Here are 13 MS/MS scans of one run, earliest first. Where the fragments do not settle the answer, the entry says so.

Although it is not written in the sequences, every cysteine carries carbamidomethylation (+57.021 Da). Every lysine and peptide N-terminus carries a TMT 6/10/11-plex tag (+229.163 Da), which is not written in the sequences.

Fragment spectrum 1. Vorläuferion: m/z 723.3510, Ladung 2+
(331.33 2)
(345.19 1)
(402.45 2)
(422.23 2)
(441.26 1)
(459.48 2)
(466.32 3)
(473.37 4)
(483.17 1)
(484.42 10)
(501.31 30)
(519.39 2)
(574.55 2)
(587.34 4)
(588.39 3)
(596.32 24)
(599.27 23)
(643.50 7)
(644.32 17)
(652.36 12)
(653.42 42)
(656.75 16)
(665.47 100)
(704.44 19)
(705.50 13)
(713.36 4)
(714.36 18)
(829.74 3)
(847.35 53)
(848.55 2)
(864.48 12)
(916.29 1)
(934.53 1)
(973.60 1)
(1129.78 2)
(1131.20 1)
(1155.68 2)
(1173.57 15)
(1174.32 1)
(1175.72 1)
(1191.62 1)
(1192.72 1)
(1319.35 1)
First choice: TAATASDST[Phospho]RR - 80%; else TAATASDS[Phospho]TRR - 15%; else TAATAS[Phospho]DSTRR - 5%
Too few site-determining ions to place the modification firmly.
From protein: NEDD8-conjugating enzyme UBE2F (UBE2F, Q969M7) | Neutral mass: 1444.687 Da
Identified fragments, assuming the first:
b2 402.45
b3 473.37
y4-H3PO4 501.31
b4 574.55
b10-H3PO4^2 587.34
y4 599.27
a6 704.44
b7 847.35
b8 934.53
b10-H3PO4 1173.57

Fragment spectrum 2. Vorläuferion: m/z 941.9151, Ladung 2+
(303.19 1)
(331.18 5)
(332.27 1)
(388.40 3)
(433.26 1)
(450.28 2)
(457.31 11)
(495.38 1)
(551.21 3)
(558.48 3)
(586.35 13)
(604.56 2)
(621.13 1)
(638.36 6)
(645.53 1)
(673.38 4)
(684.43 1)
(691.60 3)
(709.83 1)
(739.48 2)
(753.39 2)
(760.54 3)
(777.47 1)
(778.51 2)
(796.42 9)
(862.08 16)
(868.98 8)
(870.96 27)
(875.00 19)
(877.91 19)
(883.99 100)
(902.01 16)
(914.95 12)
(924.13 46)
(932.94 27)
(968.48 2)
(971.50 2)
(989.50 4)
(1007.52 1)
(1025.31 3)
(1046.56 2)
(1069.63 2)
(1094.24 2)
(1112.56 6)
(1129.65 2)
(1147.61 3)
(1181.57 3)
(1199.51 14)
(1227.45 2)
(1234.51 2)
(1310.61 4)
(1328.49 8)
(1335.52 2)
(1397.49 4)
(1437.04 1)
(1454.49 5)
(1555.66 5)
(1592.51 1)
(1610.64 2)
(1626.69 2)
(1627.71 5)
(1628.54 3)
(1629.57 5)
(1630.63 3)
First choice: TGS[Phospho]ESSQTGTSTTSSR - 98%
Modified residues: phosphorylation on S3 | From protein: Eukaryotic translation initiation factor 4B (EIF4B, P23588) | Neutral mass: 1881.816 Da
Identified fragments:
a1 303.19
b2 388.40
y4 450.28
b3-H3PO4 457.31
y5 551.21
b4-H3PO4 586.35
y6 638.36
b5-H3PO4 673.38
b5-H2O 753.39
b6-H3PO4 760.54
y8-H2O 778.51
y8 796.42
p-H2O^2 932.94
b8-H3PO4 989.50
y10-H2O 1007.52
b9-H3PO4 1046.56
y11 1112.56
b10-H3PO4 1147.61
y12-H2O 1181.57
y12 1199.51
b10-H2O 1227.45
b11-H3PO4 1234.51
y13-H2O 1310.61
y13 1328.49
y14-H3PO4 1397.49
y15-H3PO4 1454.49
b15-H3PO4 1610.64

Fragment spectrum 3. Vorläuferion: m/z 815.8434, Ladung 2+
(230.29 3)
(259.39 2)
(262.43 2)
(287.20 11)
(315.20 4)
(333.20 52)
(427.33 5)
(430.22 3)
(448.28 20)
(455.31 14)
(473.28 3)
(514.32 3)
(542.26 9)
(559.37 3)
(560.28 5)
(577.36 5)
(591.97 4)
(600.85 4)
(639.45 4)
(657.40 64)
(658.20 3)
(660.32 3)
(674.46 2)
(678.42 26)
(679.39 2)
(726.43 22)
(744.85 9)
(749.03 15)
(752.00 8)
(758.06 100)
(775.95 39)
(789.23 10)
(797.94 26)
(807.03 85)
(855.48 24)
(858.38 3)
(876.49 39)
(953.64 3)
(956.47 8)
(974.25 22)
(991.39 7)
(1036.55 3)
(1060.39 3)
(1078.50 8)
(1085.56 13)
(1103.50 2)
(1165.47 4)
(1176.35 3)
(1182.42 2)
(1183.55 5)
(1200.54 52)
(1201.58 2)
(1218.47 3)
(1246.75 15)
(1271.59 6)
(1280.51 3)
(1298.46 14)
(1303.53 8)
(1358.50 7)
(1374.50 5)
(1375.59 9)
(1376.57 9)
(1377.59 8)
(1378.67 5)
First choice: GPASDS[Phospho]ETEDASR - 98%
Modified residues: phosphorylation on S6 | From protein: Protein IWS1 homolog (IWS1, Q96ST2) | Neutral mass: 1629.672 Da
Identified fragments:
a1 259.39
b1 287.20
y3-H2O 315.20
y3 333.20
a3 427.33
y4-H2O 430.22
y4 448.28
b3 455.31
a4 514.32
b4 542.26
y5-H2O 559.37
y5-NH3 560.28
y5 577.36
b5-H2O 639.45
b5 657.40
y6-H2O 660.32
y6 678.42
y6 isotope 679.39
b6-H3PO4 726.43
y7-H2O 789.23
p-H2O^2 807.03
b7-H3PO4 855.48
y8-H3PO4 876.49
b8-H3PO4 956.47
y8 974.25
y9-H3PO4 991.39
b8-H2O 1036.55
y10-H3PO4 1078.50
b9-H3PO4 1085.56
b9-H2O 1165.47
y10 1176.35
b9 1183.55
b10-H3PO4 1200.54
b10-H3PO4 isotope 1201.58
y12-H3PO4 1246.75
b11-H3PO4 1271.59
b10-H2O 1280.51
b10 1298.46
b12-H3PO4 1358.50

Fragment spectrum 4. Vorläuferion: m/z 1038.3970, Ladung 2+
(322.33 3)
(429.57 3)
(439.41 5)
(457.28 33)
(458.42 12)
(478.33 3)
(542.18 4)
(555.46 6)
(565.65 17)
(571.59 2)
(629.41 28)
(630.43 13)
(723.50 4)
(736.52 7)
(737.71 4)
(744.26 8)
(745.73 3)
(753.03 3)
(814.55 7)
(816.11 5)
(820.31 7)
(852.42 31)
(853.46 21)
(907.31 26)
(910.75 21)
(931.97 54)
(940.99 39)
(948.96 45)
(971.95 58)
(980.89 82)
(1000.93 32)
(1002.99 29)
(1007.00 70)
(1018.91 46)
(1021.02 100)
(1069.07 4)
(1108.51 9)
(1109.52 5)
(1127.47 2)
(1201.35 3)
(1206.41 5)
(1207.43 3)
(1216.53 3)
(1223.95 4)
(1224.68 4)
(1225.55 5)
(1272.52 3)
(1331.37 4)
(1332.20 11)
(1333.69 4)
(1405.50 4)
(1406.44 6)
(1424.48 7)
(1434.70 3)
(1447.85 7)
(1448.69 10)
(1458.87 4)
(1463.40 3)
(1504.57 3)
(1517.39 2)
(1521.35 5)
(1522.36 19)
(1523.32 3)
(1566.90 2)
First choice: ASS[Phospho]PAESS[Phospho]PEDSGYM[Oxidation]R - 60%; else AS[Phospho]SPAESS[Phospho]PEDSGYM[Oxidation]R - 15%; else ASS[Phospho]PAES[Phospho]SPEDSGYM[Oxidation]R - 10%; else none of these - 15%
Too few site-determining ions to place the modification firmly.
From protein: Insulin receptor substrate 2 (IRS2, Q9Y4H2) | Neutral mass: 2074.779 Da
Identified fragments, assuming the first:
y2 322.33
b3-H3PO4 457.28
b3-H3PO4 isotope 458.42
y4 542.18
y5 629.41
y5 isotope 630.43
b5 723.50
y6 744.26
b6 852.42
b6 isotope 853.46
y10-H2O 1206.41
b10 1332.20
y12-H2O 1406.44
y12 1424.48
y13-NH3 1504.57

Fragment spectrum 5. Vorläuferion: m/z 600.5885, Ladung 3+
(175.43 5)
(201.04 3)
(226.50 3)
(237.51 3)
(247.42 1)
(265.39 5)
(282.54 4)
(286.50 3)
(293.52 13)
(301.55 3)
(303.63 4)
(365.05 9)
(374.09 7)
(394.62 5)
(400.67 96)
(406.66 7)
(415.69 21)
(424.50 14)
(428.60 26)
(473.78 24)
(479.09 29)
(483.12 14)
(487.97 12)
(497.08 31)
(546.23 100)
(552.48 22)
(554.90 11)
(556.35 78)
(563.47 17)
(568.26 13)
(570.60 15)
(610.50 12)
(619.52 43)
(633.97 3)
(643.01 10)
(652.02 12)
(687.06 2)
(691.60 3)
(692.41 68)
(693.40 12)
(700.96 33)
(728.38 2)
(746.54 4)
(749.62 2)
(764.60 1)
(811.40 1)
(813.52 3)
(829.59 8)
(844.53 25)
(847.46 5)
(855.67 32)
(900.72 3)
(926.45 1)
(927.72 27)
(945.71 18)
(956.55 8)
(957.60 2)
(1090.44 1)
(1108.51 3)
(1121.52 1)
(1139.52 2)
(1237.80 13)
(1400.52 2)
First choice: ASS[Phospho]CETYEYPQR - 50%; else AS[Phospho]SCETYEYPQR - 50%
Too few site-determining ions to place the modification firmly.
From protein: GRB2-associated-binding protein 2 (GAB2, Q9UQC2) | Neutral mass: 1798.744 Da
Identified fragments, assuming the first:
y1 175.43
y3^2 201.04
y4^2 282.54
y2-NH3 286.50
b1 301.55
y2 303.63
y3 400.67
b6-H3PO4^2 424.50
y6^2 428.60
y7^2 479.09
b7^2 554.90
y4 563.47
p-H3PO4^3 568.26
b8-H3PO4^2 570.60
b8-H2O^2 610.50
b8^2 619.52
b9-H3PO4^2 652.02
y5 692.41
y5 isotope 693.40
b9^2 700.96
b5-H3PO4 746.54
b11^2 813.52
b5 844.53
b6-H3PO4 847.46
y6 855.67
b6-H2O 927.72
b6 945.71
y7 956.55
y7 isotope 957.60
b7 1108.51
b8 1237.80

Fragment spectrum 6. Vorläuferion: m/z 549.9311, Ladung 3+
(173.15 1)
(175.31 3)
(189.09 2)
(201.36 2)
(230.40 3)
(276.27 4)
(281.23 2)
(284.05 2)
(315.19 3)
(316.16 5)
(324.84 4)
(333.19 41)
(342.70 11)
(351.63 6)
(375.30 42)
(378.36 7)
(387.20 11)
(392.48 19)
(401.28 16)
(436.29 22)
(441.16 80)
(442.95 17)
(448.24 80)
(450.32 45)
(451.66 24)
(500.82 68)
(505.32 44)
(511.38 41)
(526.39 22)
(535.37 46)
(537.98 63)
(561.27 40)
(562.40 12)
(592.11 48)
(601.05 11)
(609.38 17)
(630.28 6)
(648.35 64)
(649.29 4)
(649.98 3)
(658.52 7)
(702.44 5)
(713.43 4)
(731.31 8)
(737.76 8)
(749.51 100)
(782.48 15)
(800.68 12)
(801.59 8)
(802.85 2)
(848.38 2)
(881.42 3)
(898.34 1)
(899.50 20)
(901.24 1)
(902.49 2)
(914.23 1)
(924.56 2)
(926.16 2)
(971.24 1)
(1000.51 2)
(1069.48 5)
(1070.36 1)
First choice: TAS[Phospho]GSSVTSLDGTR - 75%; else TASGS[Phospho]SVTSLDGTR - 15%; else T[Phospho]ASGSSVTSLDGTR - 10%
Too few site-determining ions to place the modification firmly.
From protein: Protein NDRG1 (NDRG1, Q92597) | Neutral mass: 1646.771 Da
Identified fragments, assuming the first:
y2 276.27
y3-H2O 315.19
y3-NH3 316.16
y6^2 324.84
y3 333.19
y7^2 375.30
b7-H3PO4^2 401.28
b7-H2O^2 441.16
y4 448.24
b7^2 450.32
b8-H3PO4^2 451.66
b8^2 500.82
b9-H2O^2 535.37
y5 561.27
y5 isotope 562.40
b10^2 601.05
b11-H3PO4^2 609.38
y6-H2O 630.28
y6 648.35
b11^2 658.52
b6-H3PO4 702.44
b5 713.43
y7-H2O 731.31
b13^2 737.76
y7 749.51
y8 848.38
b7-H2O 881.42
b7 899.50
b8-H3PO4 902.49
b8 1000.51
b9-H2O 1069.48
b9-H2O isotope 1070.36

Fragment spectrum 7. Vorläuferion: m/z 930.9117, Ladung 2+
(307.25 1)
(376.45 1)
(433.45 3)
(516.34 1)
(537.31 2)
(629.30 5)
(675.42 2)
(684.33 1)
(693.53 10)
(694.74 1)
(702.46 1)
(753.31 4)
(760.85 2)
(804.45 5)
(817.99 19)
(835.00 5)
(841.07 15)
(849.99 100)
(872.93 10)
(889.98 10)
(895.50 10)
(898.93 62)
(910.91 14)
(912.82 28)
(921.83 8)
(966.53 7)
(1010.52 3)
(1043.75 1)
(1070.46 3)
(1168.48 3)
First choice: SGYM[Oxidation]S[Phospho]DSDLM[Oxidation]GK - 90%
Modified residues: oxidation on M4, phosphorylation on S5 and oxidation on M10 | From protein: Neuron navigator 1 (NAV1, Q8NEY1) | Neutral mass: 1859.809 Da
Identified fragments:
y2 433.45
b3 537.31
y4 693.53
b5-H3PO4 753.31
y6 895.50
p-H2O^2 921.83
b6 966.53
y7 1010.52
b8-H3PO4 1070.46
b8 1168.48

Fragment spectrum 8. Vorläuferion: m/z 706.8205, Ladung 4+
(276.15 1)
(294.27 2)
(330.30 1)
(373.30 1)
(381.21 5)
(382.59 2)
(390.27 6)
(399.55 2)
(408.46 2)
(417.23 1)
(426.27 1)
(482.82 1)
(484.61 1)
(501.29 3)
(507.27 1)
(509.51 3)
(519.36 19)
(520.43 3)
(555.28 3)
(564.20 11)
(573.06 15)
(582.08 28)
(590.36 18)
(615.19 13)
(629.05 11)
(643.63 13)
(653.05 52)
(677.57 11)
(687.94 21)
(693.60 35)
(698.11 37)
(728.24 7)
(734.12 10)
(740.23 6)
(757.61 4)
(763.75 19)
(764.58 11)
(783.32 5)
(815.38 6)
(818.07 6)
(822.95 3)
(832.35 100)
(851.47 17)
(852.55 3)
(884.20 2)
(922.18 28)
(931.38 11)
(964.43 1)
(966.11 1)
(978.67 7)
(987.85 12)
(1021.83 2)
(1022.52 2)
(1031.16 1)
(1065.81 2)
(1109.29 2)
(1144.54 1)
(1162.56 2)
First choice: EQGTESRSS[Phospho]T[Phospho]PLPTISSSAENTR - 25%; else EQGTESRS[Phospho]ST[Phospho]PLPTISSSAENTR - 20%; else EQGTES[Phospho]RSST[Phospho]PLPTISSSAENTR - 15%; else EQGTESRS[Phospho]S[Phospho]TPLPTISSSAENTR - 10%; else none of these - 30%
Too few site-determining ions to place the modification firmly.
Neutral mass: 2823.253 Da
Identified fragments, assuming the first:
y3 390.27
y4-H2O 501.29
b7^2 509.51
y4 519.36
y4 isotope 520.43
y11-H2O^2 573.06
y11^2 582.08
y5 590.36
b12-H3PO4^2 783.32
y8 851.47
y8 isotope 852.55
b14-H2O^2 922.18
b14^2 931.38
b15-H2O^2 978.67
b15^2 987.85

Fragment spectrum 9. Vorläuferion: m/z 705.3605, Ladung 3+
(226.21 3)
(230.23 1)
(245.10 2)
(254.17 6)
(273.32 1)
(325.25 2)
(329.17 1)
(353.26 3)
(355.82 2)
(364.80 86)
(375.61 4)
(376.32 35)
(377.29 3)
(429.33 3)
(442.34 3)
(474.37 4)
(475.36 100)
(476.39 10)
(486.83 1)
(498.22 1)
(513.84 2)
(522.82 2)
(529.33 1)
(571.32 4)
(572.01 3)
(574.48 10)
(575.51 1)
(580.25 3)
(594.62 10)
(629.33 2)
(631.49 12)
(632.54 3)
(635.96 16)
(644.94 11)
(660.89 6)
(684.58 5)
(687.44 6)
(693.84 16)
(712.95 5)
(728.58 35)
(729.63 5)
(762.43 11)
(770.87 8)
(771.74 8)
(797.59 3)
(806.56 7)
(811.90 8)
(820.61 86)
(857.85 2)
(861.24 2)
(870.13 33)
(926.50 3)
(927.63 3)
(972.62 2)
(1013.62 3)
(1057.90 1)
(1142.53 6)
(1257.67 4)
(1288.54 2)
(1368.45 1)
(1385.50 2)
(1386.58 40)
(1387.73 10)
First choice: VLSS[Phospho]TSEEDEPGVVK - 55%; else VLSSTS[Phospho]EEDEPGVVK - 20%; else VLSST[Phospho]SEEDEPGVVK - 15%; else VLS[Phospho]STSEEDEPGVVK - 10%
Too few site-determining ions to place the modification firmly.
From protein: Nuclear receptor coactivator 7 (NCOA7, Q8NI08) | Neutral mass: 2113.060 Da
Identified fragments, assuming the first:
y5^2 364.80
y1 376.32
y1 isotope 377.29
y6^2 429.33
b2 442.34
y2 475.36
y2 isotope 476.39
b8^2 572.01
y3 574.48
y3 isotope 575.51
b9-H3PO4^2 580.25
b9^2 629.33
y4 631.49
y4 isotope 632.54
b10-H3PO4^2 644.94
y5 728.58
y5 isotope 729.63
b12^2 770.87
b13-H3PO4^2 771.74
b5 797.59
b13^2 820.61
b14^2 870.13
y7 972.62
b7 1013.62
b8 1142.53
b9 1257.67
b10 1386.58
b10 isotope 1387.73

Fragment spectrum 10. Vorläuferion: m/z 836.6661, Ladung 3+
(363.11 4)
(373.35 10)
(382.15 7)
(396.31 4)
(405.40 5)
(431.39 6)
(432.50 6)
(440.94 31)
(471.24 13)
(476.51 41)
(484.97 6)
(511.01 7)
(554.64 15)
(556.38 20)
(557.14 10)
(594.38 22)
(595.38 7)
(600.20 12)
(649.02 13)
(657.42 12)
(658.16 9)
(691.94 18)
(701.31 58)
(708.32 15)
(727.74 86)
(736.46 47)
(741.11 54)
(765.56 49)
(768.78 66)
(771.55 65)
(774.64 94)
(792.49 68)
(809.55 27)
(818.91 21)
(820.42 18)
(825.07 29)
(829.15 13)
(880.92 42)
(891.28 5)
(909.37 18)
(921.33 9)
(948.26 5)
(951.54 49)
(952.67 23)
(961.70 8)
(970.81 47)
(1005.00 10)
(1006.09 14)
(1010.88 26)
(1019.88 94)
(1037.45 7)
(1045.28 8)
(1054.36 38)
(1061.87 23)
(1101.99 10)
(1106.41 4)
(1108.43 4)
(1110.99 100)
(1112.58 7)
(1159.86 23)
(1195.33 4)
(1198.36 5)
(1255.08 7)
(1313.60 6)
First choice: GGSYSQAACSDSAQGS[Phospho]DVS[Phospho]LTA - 65%; else GGSYSQAACSDS[Phospho]AQGSDVS[Phospho]LTA - 10%; else GGSYSQAACSDSAQGS[Phospho]DVSLT[Phospho]A - 10%; else none of these - 15%
Too few site-determining ions to place the modification firmly.
From protein: HLA class I histocompatibility antigen, B alpha chain (HLA-B, P01889) | Neutral mass: 2506.976 Da
Identified fragments, assuming the first:
y4-H3PO4 373.35
b3 431.39
y4 471.24
b8^2 476.51
b9^2 556.38
b4 594.38
b4 isotope 595.38
b11^2 657.42
b12-H2O^2 691.94
b13-H2O^2 727.74
b13^2 736.46
b6-NH3 792.49
b6 809.55
b15^2 829.15
y8-H2O 891.28
y8 909.37
b17-H3PO4^2 921.33
b8 951.54
b8 isotope 952.67
b18-H3PO4^2 970.81
b18^2 1019.88
y9 1037.45
b19-H3PO4^2 1054.36
y10 1108.43
b20^2 1159.86
y11 1195.33
b11 1313.60

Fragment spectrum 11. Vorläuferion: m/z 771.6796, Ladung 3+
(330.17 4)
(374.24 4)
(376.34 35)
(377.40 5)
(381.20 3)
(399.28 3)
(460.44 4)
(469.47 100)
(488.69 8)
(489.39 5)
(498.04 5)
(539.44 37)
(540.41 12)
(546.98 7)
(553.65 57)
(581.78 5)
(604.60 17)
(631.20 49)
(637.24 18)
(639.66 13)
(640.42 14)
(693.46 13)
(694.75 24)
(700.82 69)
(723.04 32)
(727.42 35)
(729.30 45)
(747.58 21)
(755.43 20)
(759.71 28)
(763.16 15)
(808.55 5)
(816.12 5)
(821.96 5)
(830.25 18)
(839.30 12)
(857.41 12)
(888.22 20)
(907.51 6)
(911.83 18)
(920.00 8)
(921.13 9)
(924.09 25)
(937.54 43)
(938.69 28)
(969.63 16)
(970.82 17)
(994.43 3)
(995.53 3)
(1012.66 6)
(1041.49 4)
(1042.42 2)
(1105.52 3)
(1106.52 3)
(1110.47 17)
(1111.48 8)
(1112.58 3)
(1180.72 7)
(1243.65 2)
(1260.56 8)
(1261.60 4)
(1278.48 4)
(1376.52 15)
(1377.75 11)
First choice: ATSS[Phospho]SNPSS[Phospho]PAPDWYK - 50%; else ATSSS[Phospho]NPSS[Phospho]PAPDWYK - 30%; else ATS[Phospho]SSNPSS[Phospho]PAPDWYK - 10%
Too few site-determining ions to place the modification firmly.
From protein: Transcriptional regulator ATRX (ATRX, P46100) | Neutral mass: 2312.017 Da
Identified fragments, assuming the first:
a2 374.24
y1 376.34
y1 isotope 377.40
y5^2 469.47
b3 489.39
y2 539.44
y2 isotope 540.41
y7^2 553.65
b10-H3PO4^2 or b9^2 604.60
y8^2 637.24
b11-H3PO4^2 639.66
y10^2 729.30
b14-H3PO4^2 or b6-H2O 839.30
b6 857.41
b14^2 888.22
y14-H3PO4^2 907.51
y5 937.54
y5 isotope 938.69
b15^2 969.63
b8 1041.49
b8 isotope 1042.42
y7 1105.52
b9-H3PO4 1110.47
b9-H3PO4 isotope 1111.48
b11-H3PO4 1278.48
b11 1376.52

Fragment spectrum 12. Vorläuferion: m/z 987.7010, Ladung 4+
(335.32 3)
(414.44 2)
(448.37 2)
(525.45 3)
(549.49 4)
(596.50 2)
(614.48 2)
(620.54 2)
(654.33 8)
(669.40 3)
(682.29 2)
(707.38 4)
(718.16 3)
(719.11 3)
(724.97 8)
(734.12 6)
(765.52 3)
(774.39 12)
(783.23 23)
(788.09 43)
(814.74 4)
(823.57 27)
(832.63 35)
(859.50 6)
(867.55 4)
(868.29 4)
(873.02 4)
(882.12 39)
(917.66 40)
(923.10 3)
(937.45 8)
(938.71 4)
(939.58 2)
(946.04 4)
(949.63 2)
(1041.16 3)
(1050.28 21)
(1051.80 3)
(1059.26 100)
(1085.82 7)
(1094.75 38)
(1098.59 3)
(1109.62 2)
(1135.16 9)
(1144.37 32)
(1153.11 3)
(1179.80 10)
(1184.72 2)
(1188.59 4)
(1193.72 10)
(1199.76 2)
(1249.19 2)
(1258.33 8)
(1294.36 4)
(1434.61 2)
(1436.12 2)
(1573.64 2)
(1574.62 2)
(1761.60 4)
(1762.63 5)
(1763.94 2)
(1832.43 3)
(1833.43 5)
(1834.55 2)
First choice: LAS[Phospho]PSGSTSS[Phospho]GLEVVAPEGTSAPGGGPGTLDDSATICR - 20%; else LAS[Phospho]PSGS[Phospho]TSSGLEVVAPEGTSAPGGGPGTLDDSATICR - 15%; else LAS[Phospho]PSGSTS[Phospho]SGLEVVAPEGTSAPGGGPGTLDDSATICR - 15%; else LAS[Phospho]PS[Phospho]GSTSSGLEVVAPEGTSAPGGGPGTLDDSATICR - 5%; else none of these - 45%
Too few site-determining ions to place the modification firmly.
Neutral mass: 3946.775 Da
Identified fragments, assuming the first:
y6 707.38
b14-H3PO4^2 783.23
y8 937.45
y9 1050.28
b22-NH3^2 1179.80
b12 1434.61
y16 1573.64
y16 isotope 1574.62
b15 1761.60
b15 isotope 1762.63

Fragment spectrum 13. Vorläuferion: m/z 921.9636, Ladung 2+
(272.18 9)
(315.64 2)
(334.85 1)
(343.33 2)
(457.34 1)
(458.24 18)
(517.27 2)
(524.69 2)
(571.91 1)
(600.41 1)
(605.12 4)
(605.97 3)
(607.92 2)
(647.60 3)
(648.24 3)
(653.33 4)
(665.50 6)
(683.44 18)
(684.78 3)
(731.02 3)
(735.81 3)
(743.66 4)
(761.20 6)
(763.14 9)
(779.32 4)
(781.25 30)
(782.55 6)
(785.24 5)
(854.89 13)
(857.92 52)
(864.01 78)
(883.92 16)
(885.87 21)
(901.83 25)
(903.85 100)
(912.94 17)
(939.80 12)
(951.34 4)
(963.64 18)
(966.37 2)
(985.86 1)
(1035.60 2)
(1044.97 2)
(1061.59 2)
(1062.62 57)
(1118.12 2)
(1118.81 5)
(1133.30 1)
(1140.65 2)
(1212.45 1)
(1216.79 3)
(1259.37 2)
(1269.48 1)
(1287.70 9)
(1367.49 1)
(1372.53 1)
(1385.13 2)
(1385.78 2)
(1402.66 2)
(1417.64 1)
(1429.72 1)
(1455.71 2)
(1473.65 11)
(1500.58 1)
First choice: IDFSSIAVPGTSS[Phospho]PR - 75%; else IDFSSIAVPGTS[Phospho]SPR - 15%; else IDFSSIAVPGT[Phospho]SSPR - 5%
Too few site-determining ions to place the modification firmly.
From protein: Protein DDI1 homolog 2 (DDI2, Q5TDH0) | Neutral mass: 1841.913 Da
Identified fragments, assuming the first:
y2 272.18
b2 458.24
b3 605.12
y7-H3PO4 683.44
b5-H2O 761.20
y7-H2O 763.14
b5 779.32
y7 781.25
y8-H3PO4 782.55
p-H2O^2 912.94
y9 951.34
b7 963.64
b8 1062.62
y12-H3PO4 1140.65
b10 1216.79
y13-H3PO4 1287.70
y14-H3PO4 1402.66
b13-H3PO4 1473.65

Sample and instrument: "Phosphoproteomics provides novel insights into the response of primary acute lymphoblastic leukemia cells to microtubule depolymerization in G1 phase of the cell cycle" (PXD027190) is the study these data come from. The sample was obtained from Homo sapiens. The peptides result from digestion with trypsin. Acquired on Orbitrap Fusion Lumos. Low-resolution MS/MS; allow 0.5 m/z on fragment masses.